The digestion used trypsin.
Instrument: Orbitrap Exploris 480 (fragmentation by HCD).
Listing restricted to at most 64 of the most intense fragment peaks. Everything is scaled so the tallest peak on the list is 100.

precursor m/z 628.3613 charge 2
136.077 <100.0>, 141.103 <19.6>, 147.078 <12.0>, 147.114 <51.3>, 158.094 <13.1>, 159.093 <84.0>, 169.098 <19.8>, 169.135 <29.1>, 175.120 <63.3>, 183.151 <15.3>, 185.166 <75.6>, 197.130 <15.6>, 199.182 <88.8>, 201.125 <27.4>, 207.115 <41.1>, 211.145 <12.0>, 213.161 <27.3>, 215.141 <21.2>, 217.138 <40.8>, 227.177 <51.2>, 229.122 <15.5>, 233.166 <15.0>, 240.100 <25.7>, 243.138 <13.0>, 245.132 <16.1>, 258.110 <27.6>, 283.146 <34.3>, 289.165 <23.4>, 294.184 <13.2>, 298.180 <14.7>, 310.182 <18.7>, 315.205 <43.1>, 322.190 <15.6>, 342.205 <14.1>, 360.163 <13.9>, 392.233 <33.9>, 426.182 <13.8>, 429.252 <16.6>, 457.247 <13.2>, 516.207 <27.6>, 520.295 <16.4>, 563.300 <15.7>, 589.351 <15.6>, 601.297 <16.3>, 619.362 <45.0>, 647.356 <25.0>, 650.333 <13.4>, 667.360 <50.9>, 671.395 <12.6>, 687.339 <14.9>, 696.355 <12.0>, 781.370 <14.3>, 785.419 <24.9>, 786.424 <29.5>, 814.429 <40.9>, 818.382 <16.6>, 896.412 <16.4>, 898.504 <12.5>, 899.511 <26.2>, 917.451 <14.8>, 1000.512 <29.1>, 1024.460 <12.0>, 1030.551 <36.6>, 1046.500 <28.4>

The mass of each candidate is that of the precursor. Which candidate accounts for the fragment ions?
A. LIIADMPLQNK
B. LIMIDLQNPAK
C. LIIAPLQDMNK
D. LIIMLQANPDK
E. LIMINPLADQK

The answer is B, LIMIDLQNPAK. The counts of b and y ions that match are 2 for A, 6 for B, 2 for C, 3 for D and 4 for E.

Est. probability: 99%
Explained peaks:
- 147.114: y(1)
- 315.205: y(3)
- 429.252: y(4)
- 785.419: y(7)
- 898.504: y(8)
- 227.177: b(2)
- 201.125: y(2)-NH3
- 298.180: y(3)-NH3
- 563.300: y(10)-NH3++
- 199.182: a(2)
- 619.362: prec-H2O++
- 342.205: int(IDL)
- 360.163: int(MID)